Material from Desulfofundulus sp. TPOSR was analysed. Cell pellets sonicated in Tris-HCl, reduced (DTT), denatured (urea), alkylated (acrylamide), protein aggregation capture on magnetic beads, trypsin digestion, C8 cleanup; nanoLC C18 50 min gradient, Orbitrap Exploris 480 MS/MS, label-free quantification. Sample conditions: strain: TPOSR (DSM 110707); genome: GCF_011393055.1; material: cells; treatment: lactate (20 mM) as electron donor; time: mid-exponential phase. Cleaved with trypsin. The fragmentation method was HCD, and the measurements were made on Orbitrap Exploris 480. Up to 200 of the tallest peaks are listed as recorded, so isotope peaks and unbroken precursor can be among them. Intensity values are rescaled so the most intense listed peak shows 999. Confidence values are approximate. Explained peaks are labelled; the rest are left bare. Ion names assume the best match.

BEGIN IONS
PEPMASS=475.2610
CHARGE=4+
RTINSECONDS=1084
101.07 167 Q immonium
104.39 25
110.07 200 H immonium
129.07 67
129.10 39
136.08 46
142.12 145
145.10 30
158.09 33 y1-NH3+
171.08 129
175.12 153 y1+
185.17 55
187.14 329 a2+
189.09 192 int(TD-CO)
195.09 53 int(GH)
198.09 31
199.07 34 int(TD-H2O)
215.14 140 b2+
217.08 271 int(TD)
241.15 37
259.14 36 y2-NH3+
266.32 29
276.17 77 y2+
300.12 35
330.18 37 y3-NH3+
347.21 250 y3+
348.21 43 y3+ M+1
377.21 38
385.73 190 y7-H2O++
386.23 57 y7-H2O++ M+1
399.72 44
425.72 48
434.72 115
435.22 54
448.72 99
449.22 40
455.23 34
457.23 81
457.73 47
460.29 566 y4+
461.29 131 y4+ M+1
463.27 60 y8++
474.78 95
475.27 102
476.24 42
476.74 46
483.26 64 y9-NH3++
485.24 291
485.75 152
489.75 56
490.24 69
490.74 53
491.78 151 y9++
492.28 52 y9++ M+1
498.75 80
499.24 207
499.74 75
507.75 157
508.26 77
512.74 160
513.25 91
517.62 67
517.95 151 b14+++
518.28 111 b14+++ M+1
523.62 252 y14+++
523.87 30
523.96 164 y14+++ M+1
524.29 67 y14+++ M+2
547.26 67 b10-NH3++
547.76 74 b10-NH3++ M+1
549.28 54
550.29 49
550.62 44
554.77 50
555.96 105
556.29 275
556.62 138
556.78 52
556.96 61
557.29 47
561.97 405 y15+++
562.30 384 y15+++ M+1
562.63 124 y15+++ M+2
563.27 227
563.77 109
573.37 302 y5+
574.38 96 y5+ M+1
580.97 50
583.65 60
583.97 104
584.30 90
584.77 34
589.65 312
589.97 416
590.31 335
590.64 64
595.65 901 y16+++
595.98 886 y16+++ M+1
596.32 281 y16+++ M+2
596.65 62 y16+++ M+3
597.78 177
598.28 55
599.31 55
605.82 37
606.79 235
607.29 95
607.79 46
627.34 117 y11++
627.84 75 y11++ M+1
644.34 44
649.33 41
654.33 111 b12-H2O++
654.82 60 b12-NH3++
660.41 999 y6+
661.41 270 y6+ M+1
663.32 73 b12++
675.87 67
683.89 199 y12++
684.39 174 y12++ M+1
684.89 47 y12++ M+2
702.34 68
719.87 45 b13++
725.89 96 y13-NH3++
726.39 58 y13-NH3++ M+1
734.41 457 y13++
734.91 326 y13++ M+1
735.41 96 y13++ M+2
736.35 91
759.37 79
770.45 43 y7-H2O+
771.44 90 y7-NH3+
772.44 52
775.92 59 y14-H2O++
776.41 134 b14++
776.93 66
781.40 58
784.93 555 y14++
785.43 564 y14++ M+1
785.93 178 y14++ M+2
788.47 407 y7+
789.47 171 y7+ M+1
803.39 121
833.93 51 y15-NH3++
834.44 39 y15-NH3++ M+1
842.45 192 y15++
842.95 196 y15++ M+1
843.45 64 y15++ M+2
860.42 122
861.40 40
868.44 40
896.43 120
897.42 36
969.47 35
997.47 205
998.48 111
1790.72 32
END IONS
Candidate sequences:
1) ITDTTLRDGHQSLLATR (firm, 99%)
Modifications: none
Calculated monoisotopic mass: 1897.0017 Da
Share of listed intensity explained: 63%
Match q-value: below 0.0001
Protein: Oxaloacetate decarboxylase, alpha subunit (SAMN02745219_00413, A0A1M6BJ42)
Observed mass: 1897.015 Da
Order not fixed by the main ion series: R7-D8